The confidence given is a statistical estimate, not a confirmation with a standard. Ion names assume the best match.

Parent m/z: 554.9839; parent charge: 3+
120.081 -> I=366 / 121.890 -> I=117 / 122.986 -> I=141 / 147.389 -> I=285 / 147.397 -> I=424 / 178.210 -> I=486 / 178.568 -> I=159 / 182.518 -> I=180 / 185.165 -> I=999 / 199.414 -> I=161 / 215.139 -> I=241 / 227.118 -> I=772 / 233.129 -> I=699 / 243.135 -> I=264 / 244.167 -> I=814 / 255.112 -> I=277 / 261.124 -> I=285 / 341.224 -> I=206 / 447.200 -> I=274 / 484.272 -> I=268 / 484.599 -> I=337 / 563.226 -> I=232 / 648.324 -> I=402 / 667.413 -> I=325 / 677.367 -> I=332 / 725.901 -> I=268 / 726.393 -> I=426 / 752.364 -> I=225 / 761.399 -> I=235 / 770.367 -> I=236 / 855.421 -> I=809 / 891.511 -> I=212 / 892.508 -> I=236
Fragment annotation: 185.17 -> a2, 244.17 -> y2, 667.41 -> y6, 677.37 -> y11^2, 725.90 -> y12^2, 891.51 -> y8, 892.51 -> y8 isotope
What it could be:
#1 VLPYWLSHPINVPK (0.90)
Elemental formula: C82H123N19O18
Calculated mass: 1661.9293 Da
Mass error: +0.3 ppm
Matched intensity: 27%
Bonds covered: 5 of 13
Protein's organism: Trichoplusia ni
Neutral mass: 1661.930 Da
Residues whose order the peaks leave open: V1-L2, Y4-L6, S7-H8, P9-V12, P13-K14

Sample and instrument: Species in the dataset: Spodoptera frugiperda and Trichoplusia ni. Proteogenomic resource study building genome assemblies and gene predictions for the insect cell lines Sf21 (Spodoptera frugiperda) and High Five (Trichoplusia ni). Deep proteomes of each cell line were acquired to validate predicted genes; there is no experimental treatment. Recorded for this sample: strain: High Five; material: cells; extract: tryptic peptides, high pH reversed-phase prefractionated; method: MaxQuant Andromeda peak list, HCD FTMS. Proteins were digested with trypsin. Multiply charged fragments may be listed at their singly charged m/z, since the data were charge-deconvoluted.